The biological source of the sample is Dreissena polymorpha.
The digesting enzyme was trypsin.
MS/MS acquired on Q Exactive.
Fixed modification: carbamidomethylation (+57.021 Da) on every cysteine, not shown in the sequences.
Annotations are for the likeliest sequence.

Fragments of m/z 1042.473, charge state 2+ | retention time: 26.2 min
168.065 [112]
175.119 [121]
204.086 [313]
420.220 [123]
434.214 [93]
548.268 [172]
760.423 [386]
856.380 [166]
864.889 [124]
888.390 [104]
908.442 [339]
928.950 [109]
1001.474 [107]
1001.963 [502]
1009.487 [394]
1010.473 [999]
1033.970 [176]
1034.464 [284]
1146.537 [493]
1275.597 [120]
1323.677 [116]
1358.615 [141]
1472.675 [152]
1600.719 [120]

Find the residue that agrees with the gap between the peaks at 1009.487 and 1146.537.
Subtraction gives 137.050, which matches the residue mass of histidine (H) (137.059).

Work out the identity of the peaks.
y1 +R = 175.119; y3 +CV = 434.214; y4 +N = 548.268; y7 +NFV = 908.442; y8 +T = 1009.487; y9 +H = 1146.537; y10 +E = 1275.597; b3 +YKQ = 420.220; y12-CH4SO = 1472.675; y13-CH4SO = 1600.719; y14-NH3++ = 888.390; precursor-CH4SO++ = 1010.473; precursor-NH3++ = 1033.970; precursor-NH3++ M+1 = 1034.464

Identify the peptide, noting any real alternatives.
YKQQNM(ox)EHTNFVNCVR (confidence 0.99)